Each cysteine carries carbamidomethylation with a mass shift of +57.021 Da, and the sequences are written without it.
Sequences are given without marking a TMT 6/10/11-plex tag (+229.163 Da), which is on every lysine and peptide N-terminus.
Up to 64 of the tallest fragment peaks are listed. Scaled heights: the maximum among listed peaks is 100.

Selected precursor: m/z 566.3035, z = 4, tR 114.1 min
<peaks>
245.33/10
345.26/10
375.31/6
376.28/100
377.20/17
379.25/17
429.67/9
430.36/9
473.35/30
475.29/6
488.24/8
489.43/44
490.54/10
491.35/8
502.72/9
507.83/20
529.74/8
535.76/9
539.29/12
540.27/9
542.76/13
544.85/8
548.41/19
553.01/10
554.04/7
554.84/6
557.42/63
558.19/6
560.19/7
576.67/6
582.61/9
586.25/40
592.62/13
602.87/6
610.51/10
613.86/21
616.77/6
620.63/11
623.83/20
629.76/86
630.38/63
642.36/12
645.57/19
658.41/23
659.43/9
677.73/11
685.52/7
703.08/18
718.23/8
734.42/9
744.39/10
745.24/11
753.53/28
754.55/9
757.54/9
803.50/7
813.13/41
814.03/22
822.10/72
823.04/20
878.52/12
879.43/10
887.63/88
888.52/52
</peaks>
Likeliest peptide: VMVVVTDGESHDGSMLK (0.99)
Theoretical neutral mass: 2261.1801 Da
Intensity explained: 41%
From protein: Integrin alpha-2 (ITGA2, P17301)
Organism: Homo sapiens
Stretches of unproven order: V1-V4, D7-G8, E9-S10, H11-S14
Fragment annotation:
y1 376.28
y2 489.43
y2++ 245.33
y9++ 616.77
y11++ 703.08
y12++ 753.53
b4 658.41
b5 757.54
b10++ 623.83
b14++ 822.10
b15++ 887.63
b14-H2O++ 813.13
b15-H2O++ 878.52
y10++ or y16+++ 645.57
y1 isotope 377.20
y2 isotope 490.54
b4 isotope 659.43

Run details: The sample was obtained from Homo sapiens. Enzyme: trypsin. The spectra come from Orbitrap Fusion, and fragmentation was by CID. Fragments were measured at unit resolution, so match them within 0.5 m/z.